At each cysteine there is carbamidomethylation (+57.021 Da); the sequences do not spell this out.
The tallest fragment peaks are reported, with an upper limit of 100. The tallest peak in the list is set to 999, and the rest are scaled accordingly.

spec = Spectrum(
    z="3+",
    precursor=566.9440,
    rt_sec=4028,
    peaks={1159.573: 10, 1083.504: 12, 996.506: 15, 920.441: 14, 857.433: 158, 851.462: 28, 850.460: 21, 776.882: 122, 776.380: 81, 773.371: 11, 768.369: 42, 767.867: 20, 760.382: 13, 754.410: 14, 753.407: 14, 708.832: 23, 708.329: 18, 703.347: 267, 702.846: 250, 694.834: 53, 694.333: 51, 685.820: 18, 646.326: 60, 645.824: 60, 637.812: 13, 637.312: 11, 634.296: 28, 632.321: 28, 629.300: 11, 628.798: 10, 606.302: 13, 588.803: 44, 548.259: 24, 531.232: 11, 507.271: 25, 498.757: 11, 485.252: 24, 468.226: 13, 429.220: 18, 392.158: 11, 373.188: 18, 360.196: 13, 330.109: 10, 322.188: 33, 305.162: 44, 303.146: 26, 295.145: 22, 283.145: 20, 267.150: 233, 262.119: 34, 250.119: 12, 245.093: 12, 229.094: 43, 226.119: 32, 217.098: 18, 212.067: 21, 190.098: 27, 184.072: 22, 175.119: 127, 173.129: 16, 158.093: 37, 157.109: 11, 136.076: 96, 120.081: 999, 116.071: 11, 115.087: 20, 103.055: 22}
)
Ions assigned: 175.119 y1 +R, 322.188 y2 +F, 485.252 y3 +Y, 632.321 y4 +F, 760.382 y5 +Q, 857.433 y6 +P, 429.220 y6 2+, 507.271 y7 2+ +R, 588.803 y8 2+ +Y, 645.824 y9 2+ +N, 702.846 y10 2+ +N, 776.380 y11 2+ +F, 295.145 b2 +FF, 157.109 y1-H2O, 158.093 y1-NH3, 305.162 y2-NH3, 468.226 y3-NH3, 996.506 y7-NH3, 498.757 y7-NH3 2+, 1159.573 y8-NH3, 637.312 y9-NH3 2+, 694.333 y10-NH3 2+, 767.867 y11-NH3 2+, 392.158 b3-NH3, 267.150 a2, 226.119 int. PQ, 229.094 int. NN, 262.119 int. FN, 373.188 int. PQF, 548.259 int. NNYR, 120.081 imm(F), 136.076 imm(Y), 637.812 y9-NH3 2+ 13C, 646.326 y9 2+ 13C, 694.834 y10-NH3 2+ 13C, 703.347 y10 2+ 13C, 776.882 y11 2+ 13C
Interpretation: FFNNYRPQFYFR
Match probability: 99%
Alternative assignments: none
Formula: C84H107N21O18
Theoretical neutral mass: 1697.8103 Da
Error: -0.1 ppm
Explained intensity: 85%
Protein: Elongation factor Tu (tuf, A0QL35)
Specificity: one end was not made by the enzyme
Order taken from the database: none

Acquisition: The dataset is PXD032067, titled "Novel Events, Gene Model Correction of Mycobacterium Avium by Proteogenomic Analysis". In terms of species, the sample is from Mycobacterium avium 104. Experimental condition: strain: 104 (cyan fluorescent protein plasmid); material: cells (cell pellet lysate); medium: 7H9 with albumin dextrose catalase, glycerol, Tween80, kanamycin; time: mid-log phase. The proteins underwent trypsin digestion. The instrument in this experiment was Orbitrap Fusion.